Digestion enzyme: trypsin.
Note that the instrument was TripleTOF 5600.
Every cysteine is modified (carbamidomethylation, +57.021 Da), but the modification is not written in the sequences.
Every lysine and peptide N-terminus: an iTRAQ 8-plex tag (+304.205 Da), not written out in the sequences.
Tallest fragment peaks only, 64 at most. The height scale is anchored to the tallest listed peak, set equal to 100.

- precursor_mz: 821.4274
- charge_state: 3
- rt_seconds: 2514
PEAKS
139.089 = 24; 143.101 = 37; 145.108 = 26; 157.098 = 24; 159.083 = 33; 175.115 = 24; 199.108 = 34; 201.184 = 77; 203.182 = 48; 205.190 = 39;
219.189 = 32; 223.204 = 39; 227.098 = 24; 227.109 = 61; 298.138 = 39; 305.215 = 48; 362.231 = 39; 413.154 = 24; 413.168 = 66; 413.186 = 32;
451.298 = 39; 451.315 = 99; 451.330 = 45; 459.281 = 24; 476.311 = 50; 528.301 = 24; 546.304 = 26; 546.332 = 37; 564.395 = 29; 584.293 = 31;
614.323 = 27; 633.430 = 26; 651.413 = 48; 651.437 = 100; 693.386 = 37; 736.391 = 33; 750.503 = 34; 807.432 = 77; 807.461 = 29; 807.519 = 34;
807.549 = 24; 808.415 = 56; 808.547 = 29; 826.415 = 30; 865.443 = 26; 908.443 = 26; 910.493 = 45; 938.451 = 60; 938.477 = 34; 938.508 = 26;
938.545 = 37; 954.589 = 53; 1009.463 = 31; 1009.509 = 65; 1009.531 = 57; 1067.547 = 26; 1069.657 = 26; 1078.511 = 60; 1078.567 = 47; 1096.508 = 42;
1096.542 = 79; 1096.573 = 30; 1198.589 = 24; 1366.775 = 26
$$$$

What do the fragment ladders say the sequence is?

The precursor m/z of 821.4274 at charge 3+ translates to a neutral mass of 2461.260 Da.

y ions read from the C-terminal end; the starting point is water plus a proton (19.018):
y1 451.315: +432.297 = K(+304.21)
y2 564.395: +113.080 = L/I
y3 651.437: +87.042 = S
y4 750.503: +99.066 = V
y5 807.519: +57.016 = G
y6 954.589: +147.070 = F
Last y ion to MH+: 1507.68 = a stretch that the mass alone does not identify

The b ladder begins at 1.007 (a proton) and is read from the N-terminus:
b1 362.231: +361.224 = G with the terminal +304.21
b2 459.281: +97.050 = P
b4 693.386: +234.105 = a gap that fits A + Y, or F + S, or H + P (order open)
b5 807.432: +114.046 = N
b6 938.477: +131.045 = M
b7 1009.509: +71.032 = A
b8 1096.542: +87.033 = S

b 1096.542 plus y 954.589 differs from the neutral mass plus two protons by 412.14 = a stretch that the mass alone does not identify

Together the steps give GP[234.105]NMAS[412.14]FGVSLK, with each open stretch written as its mass. Read L as L or I.

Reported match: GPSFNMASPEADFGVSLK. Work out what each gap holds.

234.105 Da is SF, whose residues add up to 234.100.
412.14 Da is PEAD, whose residues add up to 412.159.
The whole peptide comes to 2461.277 Da, against 2461.260 measured.

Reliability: confident, 99%
Labelled peaks: internal-PEA = 298.138; cleaved tag = 305.215; b1 = 362.231; internal-PEAD = 413.168; y1 = 451.315; b2 = 459.281; b3-H2O = 528.301; y2 = 564.395; y3-H2O = 633.430; y3 = 651.437; b4 = 693.386; y4 = 750.503; b5 = 807.432; y5 = 807.519; b6 = 938.477; y6 = 954.589; b7 = 1009.509; b8-H2O = 1078.511; b8 = 1096.542; y10 = 1366.775